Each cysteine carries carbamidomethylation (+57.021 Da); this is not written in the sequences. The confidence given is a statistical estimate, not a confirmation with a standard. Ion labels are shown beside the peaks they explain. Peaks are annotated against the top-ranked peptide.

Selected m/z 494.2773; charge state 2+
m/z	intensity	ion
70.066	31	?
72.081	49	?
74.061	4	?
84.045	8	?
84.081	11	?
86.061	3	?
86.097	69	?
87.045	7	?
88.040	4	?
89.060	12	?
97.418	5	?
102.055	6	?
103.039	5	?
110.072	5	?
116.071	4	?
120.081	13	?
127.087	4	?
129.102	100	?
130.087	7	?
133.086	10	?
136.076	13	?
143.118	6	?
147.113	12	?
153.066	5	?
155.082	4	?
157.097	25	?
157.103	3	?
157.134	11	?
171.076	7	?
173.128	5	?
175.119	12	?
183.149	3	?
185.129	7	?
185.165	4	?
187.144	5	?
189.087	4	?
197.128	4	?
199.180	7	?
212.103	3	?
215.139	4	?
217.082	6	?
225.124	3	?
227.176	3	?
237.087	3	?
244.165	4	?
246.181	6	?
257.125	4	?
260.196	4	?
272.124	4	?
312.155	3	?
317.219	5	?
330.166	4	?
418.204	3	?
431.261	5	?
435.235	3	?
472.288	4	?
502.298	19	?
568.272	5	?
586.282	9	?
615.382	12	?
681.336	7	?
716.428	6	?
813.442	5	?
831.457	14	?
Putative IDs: unassigned
Precursor neutral mass: 986.540 Da

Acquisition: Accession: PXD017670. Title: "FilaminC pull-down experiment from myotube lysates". The study's record names Homo sapiens and Mus musculus. C2 myotube lysate incubated with Ni-NTA beads carrying His-tagged FLNc d1-3 or d18-21; elution in Laemmli buffer, SDS-PAGE, one band per lane, in-gel tryptic digest; nano-LC (µPAC C18, 1 h gradient) on Q Exactive Plus, HCD. Digested with trypsin. Where isotope peaks gave a fragment's charge, it was converted to its singly charged m/z.